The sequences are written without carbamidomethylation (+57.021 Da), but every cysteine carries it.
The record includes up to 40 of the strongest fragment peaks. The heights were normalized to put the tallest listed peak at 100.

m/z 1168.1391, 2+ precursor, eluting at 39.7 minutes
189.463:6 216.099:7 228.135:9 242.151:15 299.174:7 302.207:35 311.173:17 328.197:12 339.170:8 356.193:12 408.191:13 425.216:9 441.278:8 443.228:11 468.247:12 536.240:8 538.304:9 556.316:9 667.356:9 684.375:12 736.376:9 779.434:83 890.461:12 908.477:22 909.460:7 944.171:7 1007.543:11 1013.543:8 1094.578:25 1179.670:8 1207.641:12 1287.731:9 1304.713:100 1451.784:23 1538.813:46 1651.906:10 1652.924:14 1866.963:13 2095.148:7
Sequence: LQGGLSQLSFPLSVEPTLGTYK (firm, 98%)
Modifications: none
Calculated mass: 2334.2471 Da
Precursor error: +7.1 ppm
Matched intensity: 69%
Cleavages seen: 13 of 21
Peaks accounted for: 216.099 internal SQ, 228.135 internal GGL, 242.151 b2, 299.174 b3, 328.197 a4, 339.170 b4-NH3, 356.193 b4, 468.247 y4, 538.304 b6-H2O, 556.316 b6, 684.375 b7, 779.434 y7, 890.461 y8-H2O, 908.477 y8, 1007.543 y9, 1013.543 b10-H2O, 1094.578 y10, 1304.713 y12, 1451.784 y13, 1538.813 y14, 1651.906 y15

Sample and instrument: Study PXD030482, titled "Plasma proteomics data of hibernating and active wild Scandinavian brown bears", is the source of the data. Source species: Ursus arctos arctos. Plasma proteomics of wild subadult Scandinavian brown bears sampled during hibernation (winter) and in the active state (summer). Paired winter and summer samples from the same bears allow identification of proteins linked to hibernation physiology. Sample details: material: blood plasma (EDTA); extract: 50K MWCO filter permeate. The protein sample was treated with trypsin for digestion. The measurements used Q Exactive HF as the mass spectrometer and HCD for fragmentation.